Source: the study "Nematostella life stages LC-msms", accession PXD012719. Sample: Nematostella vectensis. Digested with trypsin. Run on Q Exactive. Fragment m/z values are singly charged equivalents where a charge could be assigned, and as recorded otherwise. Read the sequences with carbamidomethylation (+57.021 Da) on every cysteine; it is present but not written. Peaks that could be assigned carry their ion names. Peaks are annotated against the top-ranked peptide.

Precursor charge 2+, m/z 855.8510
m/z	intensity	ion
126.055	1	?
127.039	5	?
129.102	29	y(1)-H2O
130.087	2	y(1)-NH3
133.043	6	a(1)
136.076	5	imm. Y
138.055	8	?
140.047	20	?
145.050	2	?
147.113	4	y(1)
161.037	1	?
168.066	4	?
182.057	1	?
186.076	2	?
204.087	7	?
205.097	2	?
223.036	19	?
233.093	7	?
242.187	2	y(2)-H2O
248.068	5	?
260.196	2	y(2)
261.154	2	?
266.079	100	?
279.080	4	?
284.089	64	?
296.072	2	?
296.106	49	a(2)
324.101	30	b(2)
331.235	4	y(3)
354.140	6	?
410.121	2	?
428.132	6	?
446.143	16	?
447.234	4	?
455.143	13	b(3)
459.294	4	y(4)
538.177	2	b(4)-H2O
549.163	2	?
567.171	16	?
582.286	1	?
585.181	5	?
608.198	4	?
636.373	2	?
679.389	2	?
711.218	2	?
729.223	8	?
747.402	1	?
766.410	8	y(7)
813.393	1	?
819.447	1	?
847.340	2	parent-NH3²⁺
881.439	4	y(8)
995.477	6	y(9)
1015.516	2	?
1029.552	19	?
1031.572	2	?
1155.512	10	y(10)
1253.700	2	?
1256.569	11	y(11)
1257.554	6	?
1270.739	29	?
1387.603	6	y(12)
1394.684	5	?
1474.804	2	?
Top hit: CYMTCNDSGYQAIK, 99%
Modified residues: only the fixed ones
Chemical formula: C70H107N19O25S3
Calculated monoisotopic mass: 1709.6848 Da
Precursor mass error: +1.6 ppm
Share of listed intensity explained: 33%
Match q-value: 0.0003
Organism: Nematostella vectensis
Measured neutral mass: 1709.687 Da